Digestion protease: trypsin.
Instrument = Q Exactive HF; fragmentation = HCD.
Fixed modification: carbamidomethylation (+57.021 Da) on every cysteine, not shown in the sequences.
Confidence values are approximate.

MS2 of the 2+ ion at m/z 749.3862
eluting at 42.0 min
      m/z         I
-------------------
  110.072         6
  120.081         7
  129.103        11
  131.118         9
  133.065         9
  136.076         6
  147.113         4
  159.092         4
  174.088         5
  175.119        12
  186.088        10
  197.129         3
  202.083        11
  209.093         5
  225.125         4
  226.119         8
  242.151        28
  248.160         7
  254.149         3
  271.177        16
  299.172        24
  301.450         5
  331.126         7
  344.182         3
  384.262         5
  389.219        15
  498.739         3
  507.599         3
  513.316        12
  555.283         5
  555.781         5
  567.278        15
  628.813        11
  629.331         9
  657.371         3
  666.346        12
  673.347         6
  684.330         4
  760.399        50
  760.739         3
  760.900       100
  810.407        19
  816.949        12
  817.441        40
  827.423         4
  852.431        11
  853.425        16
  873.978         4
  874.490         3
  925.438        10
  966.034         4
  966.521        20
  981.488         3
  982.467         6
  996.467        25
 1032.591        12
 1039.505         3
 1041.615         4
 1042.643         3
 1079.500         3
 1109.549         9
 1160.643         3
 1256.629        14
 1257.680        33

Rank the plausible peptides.
1. LQFIADHCPQLR [0.99]

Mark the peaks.
ion	m/z
imm(H)	110.072
imm(F)	120.081
y1	175.119
b2-NH3	225.125
b2	242.151
y2-NH3	271.177
b3	389.219
y8^2	498.739
y4	513.316
y9^2	555.283
y9^2 iso1	555.781
y10^2	628.813
y5	673.347
y11-NH3^2	684.330
y6	810.407
y7	925.438
y8	996.467
y9	1109.549
y10	1256.629

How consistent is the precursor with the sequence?
Calculated m/z 749.3852 implies an error of +1.4 ppm.

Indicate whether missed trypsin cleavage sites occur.
Zero.

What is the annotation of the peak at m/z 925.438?
The peak at m/z 925.438 is the ion y7, which here means the last 7 residues (DHCPQLR), charge 1+.